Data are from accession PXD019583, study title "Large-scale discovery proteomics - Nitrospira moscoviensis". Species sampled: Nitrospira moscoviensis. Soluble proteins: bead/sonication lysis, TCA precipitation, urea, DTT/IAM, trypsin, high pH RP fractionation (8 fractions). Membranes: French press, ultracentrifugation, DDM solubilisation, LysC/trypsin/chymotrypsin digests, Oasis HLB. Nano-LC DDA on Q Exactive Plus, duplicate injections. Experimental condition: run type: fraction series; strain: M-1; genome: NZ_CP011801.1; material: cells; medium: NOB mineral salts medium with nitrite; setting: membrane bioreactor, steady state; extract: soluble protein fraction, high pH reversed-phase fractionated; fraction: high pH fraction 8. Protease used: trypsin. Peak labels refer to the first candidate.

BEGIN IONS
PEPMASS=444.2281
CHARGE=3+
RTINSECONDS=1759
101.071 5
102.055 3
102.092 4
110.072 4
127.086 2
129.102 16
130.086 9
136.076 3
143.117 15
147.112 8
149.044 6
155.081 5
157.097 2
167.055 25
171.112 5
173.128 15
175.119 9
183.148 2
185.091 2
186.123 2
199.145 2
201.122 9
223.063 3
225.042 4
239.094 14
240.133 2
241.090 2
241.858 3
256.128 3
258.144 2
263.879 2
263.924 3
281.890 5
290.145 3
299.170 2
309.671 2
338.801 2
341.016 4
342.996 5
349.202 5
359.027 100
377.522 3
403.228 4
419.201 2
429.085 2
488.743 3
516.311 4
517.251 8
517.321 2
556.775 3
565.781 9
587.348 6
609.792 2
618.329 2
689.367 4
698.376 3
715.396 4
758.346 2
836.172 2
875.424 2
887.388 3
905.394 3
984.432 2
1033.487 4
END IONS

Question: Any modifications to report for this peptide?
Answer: No modifications to list.

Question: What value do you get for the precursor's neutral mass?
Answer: 1329.662 Da, where the mass equals 3 times (m/z − 1.00728).

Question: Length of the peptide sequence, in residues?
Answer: A total of 12 residues.

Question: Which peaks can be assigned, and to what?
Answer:
147.11	y1 +K
689.37	y5
875.42	y7 +AD
488.74	y8 2+ +T
1033.49	y9 +G
517.25	y9 2+
565.78	y10 2+ +P
377.52	y10 3+
201.12	b2 +IS
129.10	y1-H2O
130.09	y1-NH3
258.14	y2-H2O
556.78	y10-H2O 2+
173.13	a2
102.06	immonium E

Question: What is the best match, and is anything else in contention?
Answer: ISPGTADRWAEK (99%)